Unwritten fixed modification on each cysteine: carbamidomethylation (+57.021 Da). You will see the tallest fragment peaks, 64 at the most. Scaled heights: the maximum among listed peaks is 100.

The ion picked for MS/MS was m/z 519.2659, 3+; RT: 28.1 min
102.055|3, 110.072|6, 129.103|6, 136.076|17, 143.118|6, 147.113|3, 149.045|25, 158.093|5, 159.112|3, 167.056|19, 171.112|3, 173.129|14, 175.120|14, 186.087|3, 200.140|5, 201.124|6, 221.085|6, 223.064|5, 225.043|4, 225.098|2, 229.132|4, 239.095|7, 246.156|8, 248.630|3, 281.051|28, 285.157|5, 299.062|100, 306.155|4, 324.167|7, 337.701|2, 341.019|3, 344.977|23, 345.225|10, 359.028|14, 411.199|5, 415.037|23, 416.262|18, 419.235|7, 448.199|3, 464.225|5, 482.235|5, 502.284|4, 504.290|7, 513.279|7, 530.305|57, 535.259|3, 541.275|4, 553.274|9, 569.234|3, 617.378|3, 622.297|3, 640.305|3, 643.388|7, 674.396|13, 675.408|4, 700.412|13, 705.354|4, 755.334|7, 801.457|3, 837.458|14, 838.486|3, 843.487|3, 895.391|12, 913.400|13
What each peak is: y1 at 175.120 | y2 at 246.156 | y3 at 345.225 | y4 at 416.262 | y5 at 530.305 | y6 at 643.388 | y7 at 700.412 | y8 at 801.457 | b3 at 324.167 | b4 at 411.199 | b5 at 482.235 | b6 at 553.274 | b7 at 640.305 | b8 at 755.334 | b10 at 913.400 | y1-NH3 at 158.093 | y2-NH3 at 229.132 | y5-NH3 at 513.279 | b3-H2O at 306.155 | b5-H2O at 464.225 | b6-H2O at 535.259 | b7-H2O at 622.297 | b10-H2O at 895.391 | b10-H2O^2 at 448.199 | a2 at 159.112 | int(GIN) at 285.157 | imm(H) at 110.072
Proposed peptide: SVHSAASDTGINAVAR
Certainty: 0.99
Elemental formula: C63H106N22O24
Calculated monoisotopic mass: 1554.7750 Da
Precursor mass error: +0.5 ppm
Explained intensity: 37%
Bond coverage: 13 of 15
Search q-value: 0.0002
Source protein: Peptidase, M20A family (CD630_19720, Q187T4)
Protein positions: 251-266
Species: Clostridioides difficile

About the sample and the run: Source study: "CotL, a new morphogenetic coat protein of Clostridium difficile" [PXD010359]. The sample under study is from Clostridioides difficile 630. Sample details: strain: 630; material: spores; extract: total spore proteins, urea 8 M. The sample was digested using trypsin. Which instrument and fragmentation? Q Exactive HF and HCD.